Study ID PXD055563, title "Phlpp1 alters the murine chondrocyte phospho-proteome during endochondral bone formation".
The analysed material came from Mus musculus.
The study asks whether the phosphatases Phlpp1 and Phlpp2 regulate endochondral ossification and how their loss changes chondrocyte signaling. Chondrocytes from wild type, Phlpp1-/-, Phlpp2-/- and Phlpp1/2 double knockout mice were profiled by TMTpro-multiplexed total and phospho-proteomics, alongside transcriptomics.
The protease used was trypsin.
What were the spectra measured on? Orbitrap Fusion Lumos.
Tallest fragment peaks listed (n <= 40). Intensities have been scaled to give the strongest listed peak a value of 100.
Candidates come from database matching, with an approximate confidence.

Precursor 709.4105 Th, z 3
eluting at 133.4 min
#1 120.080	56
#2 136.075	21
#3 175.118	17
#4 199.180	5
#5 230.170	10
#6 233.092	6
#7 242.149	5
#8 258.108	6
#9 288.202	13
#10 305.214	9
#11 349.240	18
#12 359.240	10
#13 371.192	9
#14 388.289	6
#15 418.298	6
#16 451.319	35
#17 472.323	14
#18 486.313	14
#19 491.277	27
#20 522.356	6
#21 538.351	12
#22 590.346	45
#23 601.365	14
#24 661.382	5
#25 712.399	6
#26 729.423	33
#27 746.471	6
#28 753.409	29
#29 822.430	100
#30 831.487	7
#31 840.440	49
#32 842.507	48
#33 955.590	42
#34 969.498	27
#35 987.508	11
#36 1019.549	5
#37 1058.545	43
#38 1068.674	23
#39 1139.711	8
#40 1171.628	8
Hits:
1. [TMTpro]-ADVYSFAIILQEIALR (prob. 0.99)
Chemical formula: C93[13C]7H161N21[15N]2O27
Explained intensity: 82%
Cleavages seen: 14 of 15
Source protein: Atrial natriuretic peptide receptor 2 (Npr2, Q6VVW5)
Protein's organism: Mus musculus
Marked peaks: 120.08 -> imm F; 136.08 -> imm Y; 175.12 -> y1; 242.15 -> int. LQ; 258.11 -> int. QE; 288.20 -> y2; 305.21 -> cleaved tag; 359.24 -> y3; 371.19 -> int. LQE; 472.32 -> y4; 491.28 -> b2; 590.35 -> b3; 601.37 -> y5; 712.40 -> y6-NH3; 729.42 -> y6; 753.41 -> b4; 822.43 -> b5-H2O; 840.44 -> b5; 842.51 -> y7; 955.59 -> y8; 969.50 -> b6-H2O; 987.51 -> b6; 1058.55 -> b7; 1068.67 -> y9; 1139.71 -> y10; 1171.63 -> b8